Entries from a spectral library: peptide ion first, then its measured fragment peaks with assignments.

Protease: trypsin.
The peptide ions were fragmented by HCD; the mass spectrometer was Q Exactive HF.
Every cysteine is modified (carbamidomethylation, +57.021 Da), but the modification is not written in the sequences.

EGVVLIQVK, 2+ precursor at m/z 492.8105
120.0815 4
128.1077 4
129.1027 5 y1-H2O
187.0716 11 b2
194.1529 4
210.0802 14
225.9131 7
232.0625 33
240.1369 9
242.1502 6
266.0374 17
339.1994 6
355.1226 4
355.2361 8 internal LIQ
357.2165 4 y3-NH3
372.8938 4
374.2379 5 y3
423.1447 5
457.0996 100
475.8275 4
487.3270 19 y4
600.4104 25 y5
699.4798 20 y6
P(correct): 99%